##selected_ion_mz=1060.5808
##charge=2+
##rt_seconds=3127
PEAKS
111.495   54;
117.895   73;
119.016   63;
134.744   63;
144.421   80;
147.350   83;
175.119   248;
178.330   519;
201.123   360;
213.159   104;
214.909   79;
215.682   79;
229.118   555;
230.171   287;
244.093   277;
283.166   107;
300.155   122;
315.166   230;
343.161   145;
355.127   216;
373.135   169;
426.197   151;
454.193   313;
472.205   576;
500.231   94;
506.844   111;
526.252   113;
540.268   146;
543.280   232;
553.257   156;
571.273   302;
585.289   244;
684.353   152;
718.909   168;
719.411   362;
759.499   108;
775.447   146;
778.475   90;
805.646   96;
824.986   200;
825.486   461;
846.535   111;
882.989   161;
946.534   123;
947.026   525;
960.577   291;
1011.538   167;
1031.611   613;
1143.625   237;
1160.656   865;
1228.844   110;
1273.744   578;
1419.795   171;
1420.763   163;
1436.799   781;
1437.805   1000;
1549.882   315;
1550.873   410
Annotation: 175.119 (y(1)+) | 759.499 (y(5)+) | 846.535 (y(6)+) | 960.577 (y(7)+) | 1031.611 (y(8)+) | 1160.656 (y(9)+) | 1273.744 (y(10)+) | 1436.799 (y(11)+) | 718.909 (y(11)++) | 1549.882 (y(12)+) | 775.447 (y(12)++) | 824.986 (y(13)++) | 946.534 (y(16)++) | 229.118 (b(2)+) | 300.155 (b(3)+) | 472.205 (b(5)+) | 571.273 (b(6)+) | 684.353 (b(7)+) | 1143.625 (y(9)-NH3+) | 1419.795 (y(11)-NH3+) | 454.193 (b(5)-H2O+) | 553.257 (b(6)-H2O+) | 201.123 (a(2)+) | 543.280 (a(6)+) | 213.159 (internal VI) | 244.093 (internal AGD) | 315.166 (internal SGAV) | 343.161 (internal AGDV) | 373.135 (internal EAGD) | 230.171 (tag ion) | 1437.805 (y(11)+ isotope) | 1550.873 (y(12)+ isotope)
Interpretation: VEAGDVIYIEANSGAVK[+229.1629]R (almost certain)
PTMs: a TMT 6/10/11-plex tag on K17; Formula: C90[13C]4H155N24[15N]O30; Error: -0.3 ppm; Share of listed intensity explained: 70%; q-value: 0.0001; Source protein: RuvB-like 1 (RUVBL1, Q9Y265); Taxon: Homo sapiens; Residues whose order the peaks leave open: V1-E2, G4-D5, G14-K17

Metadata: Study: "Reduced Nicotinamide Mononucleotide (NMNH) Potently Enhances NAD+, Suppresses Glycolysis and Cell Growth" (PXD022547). The sample material stems from Homo sapiens. Conditions of this sample: material: cultured cells. The proteins underwent trypsin digestion. Fragmentation was carried out by HCD, with Orbitrap Fusion Lumos as the instrument.